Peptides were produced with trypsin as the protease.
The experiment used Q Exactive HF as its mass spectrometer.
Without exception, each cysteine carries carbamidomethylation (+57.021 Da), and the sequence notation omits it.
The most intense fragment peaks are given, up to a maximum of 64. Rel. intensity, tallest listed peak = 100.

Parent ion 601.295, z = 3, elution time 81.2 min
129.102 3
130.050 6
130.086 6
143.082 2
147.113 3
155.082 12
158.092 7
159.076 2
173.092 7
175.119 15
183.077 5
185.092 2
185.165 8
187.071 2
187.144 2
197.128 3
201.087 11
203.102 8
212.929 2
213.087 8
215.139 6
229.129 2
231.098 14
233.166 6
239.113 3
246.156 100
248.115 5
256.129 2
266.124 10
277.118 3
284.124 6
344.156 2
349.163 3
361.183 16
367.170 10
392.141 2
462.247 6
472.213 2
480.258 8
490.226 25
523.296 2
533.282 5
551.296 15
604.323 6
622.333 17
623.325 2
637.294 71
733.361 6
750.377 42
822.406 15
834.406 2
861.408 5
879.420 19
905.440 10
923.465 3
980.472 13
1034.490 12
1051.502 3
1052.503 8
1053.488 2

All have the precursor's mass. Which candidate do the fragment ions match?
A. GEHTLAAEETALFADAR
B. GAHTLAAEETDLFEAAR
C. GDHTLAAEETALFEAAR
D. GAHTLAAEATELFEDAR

D = GAHTLAAEATELFEDAR. Matching b and y ions: 4 for A, 8 for B, 2 for C and 17 for D.

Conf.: 0.99
Assignments:
143.082: int. AA
155.082: int. AT-H2O
158.092: y1-NH3+
159.076: int. DA-CO
173.092: int. AT
175.119: y1+
183.077: int. AE-H2O
187.071: int. DA
187.144: int. TL-CO
197.128: int. TL-H2O
201.087: int. AE
203.102: int. TE-CO
213.087: int. TE-H2O
215.139: int. TL
229.129: y2-NH3+
231.098: int. TE
239.113: int. HT
246.156: y2+
248.115: b3-H2O+
266.124: b3+
277.118: int. FE
344.156: y3-NH3+
349.163: b4-H2O+
361.183: y3+
367.170: b4+
462.247: b5-H2O+
472.213: y4-H2O+
480.258: b5+
490.226: y4+
523.296: a6+
533.282: b6-H2O+
551.296: b6+
604.323: b7-H2O+
622.333: b7+
637.294: y5+
733.361: b8-H2O+
750.377: y6+
822.406: b9+
861.408: y7-H2O+
879.420: y7+
905.440: b10-H2O+
923.465: b10+
980.472: y8+
1034.490: b11-H2O+
1051.502: y9+
1052.503: b11+